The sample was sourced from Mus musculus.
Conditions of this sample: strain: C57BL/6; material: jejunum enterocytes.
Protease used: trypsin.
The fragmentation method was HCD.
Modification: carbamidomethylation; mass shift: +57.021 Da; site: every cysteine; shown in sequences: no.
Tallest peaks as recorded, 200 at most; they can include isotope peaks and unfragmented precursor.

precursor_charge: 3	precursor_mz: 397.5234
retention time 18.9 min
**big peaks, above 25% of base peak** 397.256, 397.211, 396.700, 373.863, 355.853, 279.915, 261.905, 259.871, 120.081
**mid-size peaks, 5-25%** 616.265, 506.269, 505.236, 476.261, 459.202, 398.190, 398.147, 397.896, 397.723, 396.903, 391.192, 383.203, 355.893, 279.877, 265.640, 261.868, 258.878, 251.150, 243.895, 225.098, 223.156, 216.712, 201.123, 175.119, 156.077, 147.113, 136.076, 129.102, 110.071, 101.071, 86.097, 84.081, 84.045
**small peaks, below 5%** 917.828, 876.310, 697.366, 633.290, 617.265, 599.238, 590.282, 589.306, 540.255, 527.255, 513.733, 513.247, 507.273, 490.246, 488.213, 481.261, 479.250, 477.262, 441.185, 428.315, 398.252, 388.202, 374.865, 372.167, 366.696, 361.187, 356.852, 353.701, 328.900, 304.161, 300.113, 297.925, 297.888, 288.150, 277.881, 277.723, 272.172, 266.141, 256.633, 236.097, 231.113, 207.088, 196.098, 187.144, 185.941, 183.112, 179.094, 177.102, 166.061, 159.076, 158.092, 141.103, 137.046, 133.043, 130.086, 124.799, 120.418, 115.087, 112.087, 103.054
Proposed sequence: FSHSVQNSER (very high, 99%)
Mods: none; Chemical formula: C49H75N17O18; Precursor error: +0.6 ppm; Share of listed intensity explained: 18%; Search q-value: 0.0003; Taxon: Mus musculus; Observed mass: 1189.548 Da; Order not shown by the fragments: F1-H3
Assignments:
* 84.045 = immonium E-H2O
* 101.071 = immonium Q
* 110.071 = immonium H
* 112.087 = immonium R-NH3
* 120.081 = immonium F
* 158.092 = y1-NH3
* 175.119 = y1
* 196.098 = y3++
* 304.161 = y2
* 372.167 = b3
* 391.192 = y3
* 441.185 = b4-H2O
* 459.202 = b4
* 488.213 = y4-NH3
* 505.236 = y4
* 513.247 = y9-H2O++
* 513.733 = y9-NH3++
* 540.255 = b5-H2O
* 616.265 = y5-NH3
* 617.265 = y5-NH3 isotope
* 633.290 = y5